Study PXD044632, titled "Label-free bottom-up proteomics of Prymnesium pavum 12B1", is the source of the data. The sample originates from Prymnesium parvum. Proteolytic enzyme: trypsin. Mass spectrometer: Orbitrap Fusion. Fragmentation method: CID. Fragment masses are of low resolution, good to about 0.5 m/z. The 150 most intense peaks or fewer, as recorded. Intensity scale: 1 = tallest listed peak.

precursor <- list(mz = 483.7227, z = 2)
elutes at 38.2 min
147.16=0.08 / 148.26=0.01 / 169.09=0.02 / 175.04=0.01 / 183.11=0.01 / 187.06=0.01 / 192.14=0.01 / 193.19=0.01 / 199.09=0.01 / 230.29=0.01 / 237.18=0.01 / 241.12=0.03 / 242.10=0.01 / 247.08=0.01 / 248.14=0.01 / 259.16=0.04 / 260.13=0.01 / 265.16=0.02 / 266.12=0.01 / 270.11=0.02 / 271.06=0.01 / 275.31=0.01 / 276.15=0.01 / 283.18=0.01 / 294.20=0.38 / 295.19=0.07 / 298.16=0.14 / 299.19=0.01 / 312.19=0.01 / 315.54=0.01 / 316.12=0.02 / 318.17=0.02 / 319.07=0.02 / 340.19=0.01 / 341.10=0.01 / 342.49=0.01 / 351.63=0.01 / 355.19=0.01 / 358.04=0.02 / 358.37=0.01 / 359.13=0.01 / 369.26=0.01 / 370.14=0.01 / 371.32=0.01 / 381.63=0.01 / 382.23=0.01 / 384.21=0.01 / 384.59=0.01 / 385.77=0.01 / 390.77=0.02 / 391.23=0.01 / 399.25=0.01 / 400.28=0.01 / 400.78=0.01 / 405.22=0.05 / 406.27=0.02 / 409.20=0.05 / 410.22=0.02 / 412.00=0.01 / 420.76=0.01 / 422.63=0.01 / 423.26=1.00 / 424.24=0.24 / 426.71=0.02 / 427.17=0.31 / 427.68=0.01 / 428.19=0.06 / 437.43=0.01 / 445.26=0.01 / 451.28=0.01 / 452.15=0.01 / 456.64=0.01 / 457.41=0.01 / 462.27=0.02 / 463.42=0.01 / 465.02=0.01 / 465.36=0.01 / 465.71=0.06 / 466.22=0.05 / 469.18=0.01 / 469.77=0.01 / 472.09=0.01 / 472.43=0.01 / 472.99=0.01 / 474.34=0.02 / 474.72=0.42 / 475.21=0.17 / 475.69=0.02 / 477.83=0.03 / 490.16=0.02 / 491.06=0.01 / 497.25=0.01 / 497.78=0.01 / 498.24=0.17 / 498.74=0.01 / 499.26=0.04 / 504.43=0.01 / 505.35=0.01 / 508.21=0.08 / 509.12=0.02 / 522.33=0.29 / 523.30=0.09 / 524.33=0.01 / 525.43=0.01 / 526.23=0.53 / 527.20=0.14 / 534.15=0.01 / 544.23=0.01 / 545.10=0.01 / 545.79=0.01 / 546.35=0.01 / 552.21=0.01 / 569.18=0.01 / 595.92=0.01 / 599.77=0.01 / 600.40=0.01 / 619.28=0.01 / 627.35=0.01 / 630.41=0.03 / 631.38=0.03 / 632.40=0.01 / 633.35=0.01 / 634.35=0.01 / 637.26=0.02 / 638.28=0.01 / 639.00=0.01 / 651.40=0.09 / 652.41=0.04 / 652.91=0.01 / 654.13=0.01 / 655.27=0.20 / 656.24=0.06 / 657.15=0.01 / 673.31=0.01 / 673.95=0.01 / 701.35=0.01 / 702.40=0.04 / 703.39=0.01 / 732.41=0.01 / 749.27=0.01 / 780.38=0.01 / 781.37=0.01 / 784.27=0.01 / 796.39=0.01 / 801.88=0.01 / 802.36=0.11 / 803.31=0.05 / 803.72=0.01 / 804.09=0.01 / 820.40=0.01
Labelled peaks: y(1) at 147.16; b(2)-H2O at 169.09; y(2) at 294.20; b(3)-H2O at 298.16; y(3)-H2O at 405.22; y(3)-H2O M+1 at 406.27; y(3) at 423.26; y(3) M+1 at 424.24; b(4)-H2O at 427.17; prec-H2O++ at 474.72; y(4) at 522.33; y(4) M+1 at 523.30; b(5)-H2O at 526.23; b(5)-H2O M+1 at 527.20; y(5) at 651.40; y(5) M+1 at 652.41; b(6)-H2O at 655.27; b(6)-H2O M+1 at 656.24; b(7)-H2O at 802.36; b(7)-H2O M+1 at 803.31
Suggested sequence: EGEEVEFK (firm)
Modified residues: none
Monoisotopic mass: 965.4342 Da
Precursor mass error: -3.5 ppm
Bond coverage: 5 of 7
From protein: CSD domain-containing protein (AB1Y20_005265, A0AB34J5C2)
Observed mass: 965.431 Da